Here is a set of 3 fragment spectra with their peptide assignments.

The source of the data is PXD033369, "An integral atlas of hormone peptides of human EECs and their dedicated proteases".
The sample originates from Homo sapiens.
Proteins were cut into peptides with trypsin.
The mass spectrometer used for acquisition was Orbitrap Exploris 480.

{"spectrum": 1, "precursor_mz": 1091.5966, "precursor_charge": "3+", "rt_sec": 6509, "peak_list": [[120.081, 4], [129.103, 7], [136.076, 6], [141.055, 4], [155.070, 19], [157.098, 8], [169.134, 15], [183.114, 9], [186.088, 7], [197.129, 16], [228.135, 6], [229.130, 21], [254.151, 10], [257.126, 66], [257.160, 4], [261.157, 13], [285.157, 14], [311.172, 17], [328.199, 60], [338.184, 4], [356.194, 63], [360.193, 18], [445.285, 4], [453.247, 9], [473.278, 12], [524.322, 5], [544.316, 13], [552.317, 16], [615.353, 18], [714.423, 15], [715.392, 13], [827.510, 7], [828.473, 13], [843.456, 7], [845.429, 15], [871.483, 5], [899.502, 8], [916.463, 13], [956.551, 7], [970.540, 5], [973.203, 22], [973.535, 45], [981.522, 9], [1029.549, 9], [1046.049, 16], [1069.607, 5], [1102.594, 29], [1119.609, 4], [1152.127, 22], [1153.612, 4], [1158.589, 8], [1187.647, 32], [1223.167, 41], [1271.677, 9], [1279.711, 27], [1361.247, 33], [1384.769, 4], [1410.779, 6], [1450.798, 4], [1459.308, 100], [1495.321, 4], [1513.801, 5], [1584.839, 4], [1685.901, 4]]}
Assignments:
m/z 261.16: y2
m/z 845.43: y8
m/z 916.46: y9
m/z 1029.55: y10
m/z 1158.59: y11
m/z 1271.68: y12
m/z 1384.77: y13
m/z 1513.80: y14
m/z 1584.84: y15
m/z 1685.90: y16
m/z 843.46: y16++
m/z 981.52: y18++
m/z 1046.05: y19++
m/z 1102.59: y20++
m/z 1152.13: y21++
m/z 1187.65: y22++
m/z 1223.17: y23++
m/z 1279.71: y24++
m/z 1361.25: y25++
m/z 1410.78: y26++
m/z 1459.31: y27++
m/z 157.10: b2
m/z 228.14: b3
m/z 285.16: b4
m/z 356.19: b5
m/z 453.25: b6
m/z 552.32: b7
m/z 828.47: b9
m/z 899.50: b10
m/z 970.54: b11
m/z 1069.61: b12
m/z 1450.80: y27-NH3++
m/z 338.18: b5-H2O
m/z 129.10: a2
m/z 257.16: a4
m/z 328.20: a5
m/z 524.32: a7
m/z 169.13: int PV-CO
m/z 186.09: int NA
m/z 197.13: int PV
m/z 257.13: int NAA
m/z 360.19: int PVY
m/z 473.28: int PVYL
m/z 544.32: int PVYLA
m/z 615.35: int PVYLAA
m/z 136.08: immonium Y
Candidates:
1. VGAGAPVYLAAVLEYLTAEILELAGNAARDNK (confidence 0.99)
PTMs: none
Stretches of unproven order: V1-G2, Y15-L16, G25-D30, N31-K32

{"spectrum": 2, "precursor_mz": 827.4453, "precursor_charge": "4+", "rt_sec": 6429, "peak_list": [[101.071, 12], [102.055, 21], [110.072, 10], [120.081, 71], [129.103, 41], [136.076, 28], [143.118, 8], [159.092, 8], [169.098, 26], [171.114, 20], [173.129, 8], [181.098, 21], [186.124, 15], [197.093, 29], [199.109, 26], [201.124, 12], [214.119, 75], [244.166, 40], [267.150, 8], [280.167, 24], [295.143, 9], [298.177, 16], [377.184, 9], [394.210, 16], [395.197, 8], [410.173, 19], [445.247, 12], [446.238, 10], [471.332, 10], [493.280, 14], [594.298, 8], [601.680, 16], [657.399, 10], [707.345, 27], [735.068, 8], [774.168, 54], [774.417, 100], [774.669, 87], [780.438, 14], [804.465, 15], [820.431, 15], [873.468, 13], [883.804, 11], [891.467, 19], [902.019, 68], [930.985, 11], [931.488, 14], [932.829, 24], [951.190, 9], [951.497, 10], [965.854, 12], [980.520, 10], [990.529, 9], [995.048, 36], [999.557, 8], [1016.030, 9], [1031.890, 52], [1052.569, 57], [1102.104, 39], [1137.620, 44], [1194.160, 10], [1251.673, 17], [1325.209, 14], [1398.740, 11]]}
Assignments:
m/z 244.17: y2
m/z 471.33: y4
m/z 657.40: y6
m/z 804.47: y7
m/z 902.02: y16++
m/z 601.68: y16+++
m/z 995.05: y18++
m/z 1052.57: y19++
m/z 1102.10: y20++
m/z 735.07: y20+++
m/z 1137.62: y21++
m/z 1194.16: y22++
m/z 1251.67: y23++
m/z 1325.21: y24++
m/z 883.80: y24+++
m/z 1398.74: y25++
m/z 932.83: y25+++
m/z 965.85: y26+++
m/z 1031.89: y28+++
m/z 774.17: y28++++
m/z 214.12: b2
m/z 129.10: y1-H2O
m/z 197.09: b2-NH3
m/z 394.21: b4-H2O
m/z 395.20: b4-NH3
m/z 493.28: b5-H2O
m/z 186.12: a2
m/z 143.12: int AV-CO
m/z 171.11: int AV
m/z 173.13: int TV-CO
m/z 181.10: int PT-H2O
m/z 199.11: int PT
m/z 201.12: int TV
m/z 267.15: int FF-CO
m/z 280.17: int PTV-H2O
m/z 295.14: int FF
m/z 298.18: int PTV
m/z 410.17: int FFD
m/z 445.25: int PTVF
m/z 707.35: int PTVFFD
m/z 102.06: immonium E
m/z 120.08: immonium F
m/z 774.42: y28++++ iso1
m/z 774.67: y28++++ iso2
Candidates:
1. VNPTVFFDIAVDGEPLGRVSFELFADKVPK (confidence 0.99)
PTMs: none
From protein: Peptidyl-prolyl cis-trans isomerase A (PPIA, P62937)
Residues: 2-31
Taxon: Homo sapiens
Stretches of unproven order: V1-N2, P3-T4, G13-E14, P15-L23, A25-D26, K27-V28, P29-K30

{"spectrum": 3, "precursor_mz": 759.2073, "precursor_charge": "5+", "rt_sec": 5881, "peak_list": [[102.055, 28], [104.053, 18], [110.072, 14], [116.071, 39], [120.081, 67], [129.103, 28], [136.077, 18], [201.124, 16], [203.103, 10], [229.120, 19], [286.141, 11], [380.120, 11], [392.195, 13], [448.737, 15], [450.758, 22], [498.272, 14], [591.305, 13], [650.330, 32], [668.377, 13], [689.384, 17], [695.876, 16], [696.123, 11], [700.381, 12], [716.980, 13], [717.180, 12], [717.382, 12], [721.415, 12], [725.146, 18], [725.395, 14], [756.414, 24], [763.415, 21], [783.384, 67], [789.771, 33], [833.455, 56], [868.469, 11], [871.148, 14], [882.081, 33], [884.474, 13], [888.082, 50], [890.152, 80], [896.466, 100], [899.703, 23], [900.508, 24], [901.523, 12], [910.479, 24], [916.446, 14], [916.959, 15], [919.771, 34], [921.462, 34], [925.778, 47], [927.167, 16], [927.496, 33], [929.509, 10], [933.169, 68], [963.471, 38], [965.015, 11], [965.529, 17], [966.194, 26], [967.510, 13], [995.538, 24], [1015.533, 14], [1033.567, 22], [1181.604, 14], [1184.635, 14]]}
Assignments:
m/z 900.51: y8
m/z 450.76: y8++
m/z 1015.53: y9
m/z 929.51: y17++
m/z 1033.57: y19++
m/z 689.38: y19+++
m/z 789.77: y22+++
m/z 833.46: y23+++
m/z 871.15: y24+++
m/z 890.15: y25+++
m/z 933.17: y26+++
m/z 966.19: y27+++
m/z 783.38: b7
m/z 392.20: b7++
m/z 896.47: b8
m/z 448.74: b8++
m/z 995.54: b9
m/z 498.27: b9++
m/z 1181.60: b11
m/z 591.31: b11++
m/z 868.47: a8
m/z 201.12: int TV
m/z 203.10: int TT
m/z 229.12: int VE
m/z 286.14: int VEG
m/z 102.06: immonium E
m/z 104.05: immonium M
m/z 110.07: immonium H
m/z 120.08: immonium F
Candidates:
1. VIHDNFGIVEGLMTTVHAITATQKTVDGPSGKLWR (confidence 0.90)
PTMs: none
From protein: Glyceraldehyde-3-phosphate dehydrogenase (GAPDH, P04406)
Residues: 163-197
Taxon: Homo sapiens
Stretches of unproven order: V1-G7, T14-V16, H17-A18, I19-V26, G28-R35